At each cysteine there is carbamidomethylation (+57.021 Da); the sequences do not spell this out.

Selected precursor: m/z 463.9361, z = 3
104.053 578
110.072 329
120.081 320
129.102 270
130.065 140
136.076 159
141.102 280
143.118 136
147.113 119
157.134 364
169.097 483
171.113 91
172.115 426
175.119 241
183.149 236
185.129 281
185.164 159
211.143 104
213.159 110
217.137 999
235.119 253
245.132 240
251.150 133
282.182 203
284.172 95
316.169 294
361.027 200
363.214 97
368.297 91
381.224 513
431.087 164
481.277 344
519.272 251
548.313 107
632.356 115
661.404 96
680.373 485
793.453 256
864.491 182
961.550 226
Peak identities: 147.113 -> y1, 284.172 -> y2, 381.224 -> y3, 680.373 -> y6, 793.453 -> y7, 864.491 -> y8, 961.550 -> y9, 481.277 -> y9^2, 245.132 -> b2, 316.169 -> b3, 129.102 -> y1-H2O, 363.214 -> y3-H2O, 217.137 -> a2, 141.102 -> int PA-CO, 143.118 -> int LG-CO, 157.134 -> int LA-CO, 169.097 -> int PA, 171.113 -> int LG, 183.149 -> int LP-CO, 185.129 -> int LA, 211.143 -> int LP, 235.119 -> int PH, 282.182 -> int ALP, 104.053 -> immonium M, 110.072 -> immonium H
Likeliest peptide: MLALPALGLEPHK
Probability correct: 99%
Modifications: none | Formula: C64H108N16O16S | Monoisotopic mass: 1388.7850 Da | Error: +1.1 ppm | Matched intensity: 73% | Bond coverage: 9 of 12 | Protein's organism: Myxococcus xanthus | Order not fixed by the main ion series: M1-L2, G8-E10

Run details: This sample is of Myxococcus xanthus DK 1622 origin. Sample details: strain: DK1622 derivative. The protein sample was treated with trypsin for digestion. MS instrument: Q Exactive.